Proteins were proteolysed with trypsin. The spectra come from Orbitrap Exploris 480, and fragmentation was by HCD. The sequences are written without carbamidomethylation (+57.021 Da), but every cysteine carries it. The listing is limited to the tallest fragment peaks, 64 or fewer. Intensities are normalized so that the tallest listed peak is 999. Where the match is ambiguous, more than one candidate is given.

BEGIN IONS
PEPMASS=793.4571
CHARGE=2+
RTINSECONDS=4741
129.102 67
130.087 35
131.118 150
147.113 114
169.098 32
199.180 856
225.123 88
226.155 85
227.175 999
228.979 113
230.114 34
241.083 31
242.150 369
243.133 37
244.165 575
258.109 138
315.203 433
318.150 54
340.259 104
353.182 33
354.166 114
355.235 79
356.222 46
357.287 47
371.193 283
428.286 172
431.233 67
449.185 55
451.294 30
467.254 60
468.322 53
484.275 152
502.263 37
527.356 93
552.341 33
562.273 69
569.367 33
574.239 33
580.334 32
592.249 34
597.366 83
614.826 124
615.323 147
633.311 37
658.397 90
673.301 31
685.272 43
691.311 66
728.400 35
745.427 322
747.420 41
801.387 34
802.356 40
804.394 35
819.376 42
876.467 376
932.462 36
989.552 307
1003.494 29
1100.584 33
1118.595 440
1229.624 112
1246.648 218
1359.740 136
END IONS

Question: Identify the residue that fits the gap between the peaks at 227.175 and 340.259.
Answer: That is a gap of 113.084, so it matches leucine or isoleucine (L/I) (residue mass 113.084).

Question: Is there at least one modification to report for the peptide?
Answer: Modifications to report: none.

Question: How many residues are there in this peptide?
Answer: Number of residues: 14.

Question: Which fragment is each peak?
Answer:
147.11,y1 +K
244.17,y2 +P
315.20,y3 +A
428.29,y4 +I
527.36,y5 +V
658.40,y6 +M
745.43,y7 +S
876.47,y8 +M
989.55,y9 +L
1118.60,y10 +E
1246.65,y11 +Q
1359.74,y12 +L
227.18,b2 +LL
340.26,b3 +L
468.32,b4 +Q
597.37,b5 +E
129.10,y1-H2O
130.09,y1-NH3
226.16,y2-H2O
728.40,y7-NH3
1100.58,y10-H2O
1229.62,y11-NH3
614.83,y11-H2O(2+)
615.32,y11-NH3(2+)
451.29,b4-NH3
580.33,b5-NH3
199.18,a2
569.37,a5
169.10,internal AP
225.12,internal EL-H2O
230.11,internal QE-CO
242.15,internal LQ
243.13,internal EL
258.11,internal QE
318.15,internal SMV
353.18,internal LQE-H2O
355.24,internal LLQ
371.19,internal LQE
431.23,internal SMVI
484.28,internal LLQE

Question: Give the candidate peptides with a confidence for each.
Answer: LLLQELMSMVIAPK
Chance of being right: 0.99
Competing matches: none

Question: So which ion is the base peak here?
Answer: That's b2 at m/z 227.175, in other words the first 2 residues (LL), charge 1+.

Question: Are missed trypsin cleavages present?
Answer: No.

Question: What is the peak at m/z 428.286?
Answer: The ion y4 accounts for m/z 428.286: the last 4 residues (IAPK), charge 1+.

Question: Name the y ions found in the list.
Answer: y1, y2, y3, y4, y5, y6, y7, y8, y9, y10, y11 and y12.